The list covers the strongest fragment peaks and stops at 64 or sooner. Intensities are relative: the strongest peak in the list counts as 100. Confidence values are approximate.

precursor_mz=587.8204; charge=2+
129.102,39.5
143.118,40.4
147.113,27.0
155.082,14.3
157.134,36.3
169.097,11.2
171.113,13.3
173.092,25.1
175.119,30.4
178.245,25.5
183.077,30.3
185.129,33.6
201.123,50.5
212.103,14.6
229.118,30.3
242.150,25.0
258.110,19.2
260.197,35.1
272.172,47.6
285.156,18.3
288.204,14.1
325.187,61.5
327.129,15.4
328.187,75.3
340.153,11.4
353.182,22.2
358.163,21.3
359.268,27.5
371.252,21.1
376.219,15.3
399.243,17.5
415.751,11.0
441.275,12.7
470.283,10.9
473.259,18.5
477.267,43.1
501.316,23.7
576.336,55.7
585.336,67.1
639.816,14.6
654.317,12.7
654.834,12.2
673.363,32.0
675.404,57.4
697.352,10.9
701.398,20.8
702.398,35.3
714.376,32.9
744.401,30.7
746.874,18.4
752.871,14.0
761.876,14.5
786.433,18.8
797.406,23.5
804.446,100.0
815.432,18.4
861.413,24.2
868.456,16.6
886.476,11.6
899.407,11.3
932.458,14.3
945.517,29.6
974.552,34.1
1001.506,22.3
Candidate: EAGIEVVTGTAK (prob. 99%)
Mass error: +1.8 ppm
Matched intensity: 37%
Bonds covered: 8 of 11
Order not fixed by the main ion series: E1-A2, G9-A11
Peak annotations: {"129.102": "y1-H2O", "147.113": "y1", "173.092": "a2", "183.077": "b2-H2O", "201.123": "y2-NH3", "242.150": "int(AGI)", "258.110": "b3", "328.187": "int(EVV)", "353.182": "b4-H2O", "376.219": "y4", "441.275": "int(IEVV)", "477.267": "y5", "576.336": "y6", "675.404": "y7", "786.433": "y8-H2O", "804.446": "y8", "974.552": "y10"}

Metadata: Sample from Moorella thermoacetica ATCC 39073. Cleaved with trypsin. Measured on Orbitrap Fusion Lumos (HCD).